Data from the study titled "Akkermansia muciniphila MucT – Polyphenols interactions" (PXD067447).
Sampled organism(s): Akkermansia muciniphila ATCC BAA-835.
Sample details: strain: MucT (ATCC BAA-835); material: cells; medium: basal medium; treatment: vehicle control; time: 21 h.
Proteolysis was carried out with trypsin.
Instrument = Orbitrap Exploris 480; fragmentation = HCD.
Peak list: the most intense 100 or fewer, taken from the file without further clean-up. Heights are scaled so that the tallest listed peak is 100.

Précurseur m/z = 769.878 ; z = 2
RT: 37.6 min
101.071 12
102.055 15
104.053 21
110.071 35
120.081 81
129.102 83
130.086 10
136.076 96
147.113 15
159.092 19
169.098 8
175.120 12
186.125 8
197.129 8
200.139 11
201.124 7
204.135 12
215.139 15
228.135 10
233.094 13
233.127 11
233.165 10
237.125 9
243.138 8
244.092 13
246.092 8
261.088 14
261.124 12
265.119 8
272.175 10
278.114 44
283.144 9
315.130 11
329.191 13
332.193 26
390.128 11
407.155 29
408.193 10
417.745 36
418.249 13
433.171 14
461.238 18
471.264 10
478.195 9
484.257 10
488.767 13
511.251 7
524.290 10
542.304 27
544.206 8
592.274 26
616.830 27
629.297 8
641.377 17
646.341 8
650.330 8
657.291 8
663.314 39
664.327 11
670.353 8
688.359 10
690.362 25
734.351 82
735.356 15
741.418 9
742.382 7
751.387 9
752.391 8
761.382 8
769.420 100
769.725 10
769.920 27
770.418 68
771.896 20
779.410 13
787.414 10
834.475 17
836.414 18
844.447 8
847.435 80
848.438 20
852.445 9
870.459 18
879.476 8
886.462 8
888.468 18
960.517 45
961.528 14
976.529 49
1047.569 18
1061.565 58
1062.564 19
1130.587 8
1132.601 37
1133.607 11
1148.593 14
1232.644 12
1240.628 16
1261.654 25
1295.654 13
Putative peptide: YNEATLLAAMEGAGK (confidence 99%)
Modifications: none | Formula: C66H107N17O23S | Theoretical neutral mass: 1537.7446 Da | Backbone bonds with an ion: 13 of 14 | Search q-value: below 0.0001 | Protein: DNA topoisomerase (Amuc_0898, B2UQJ6) | Protein positions: 500-514 | Residues the ladder does not order: G12-A13
Labelled peaks:
147.113	y1
204.135	y2
332.193	y4
461.238	y5
592.274	y6
663.314	y7
734.351	y8
847.435	y9
960.517	y10
1061.565	y11
1132.601	y12
1261.654	y13
688.359	y14++
278.114	b2
407.155	b3
478.195	b4
129.102	y1-H2O
130.086	y1-NH3
186.125	y2-H2O
261.088	b2-NH3
390.128	b3-NH3
197.129	int TL-H2O
215.139	int TL
244.092	int NE
315.130	int NEA
102.055	E immonium
104.053	M immonium
136.076	Y immonium
735.356	y8 13C
848.438	y9 13C
961.528	y10 13C
1062.564	y11 13C
1133.607	y12 13C
Apparently also in the isolation window: EISKETVTPYFIEYFGQAPTHVAAAPGR (4+), giving y1 175.120, y3 329.191, y6 542.304, y7 641.377, y9 879.476, b8 888.468, y10 976.529, y11 1047.569, y13 1232.644, b11 1295.654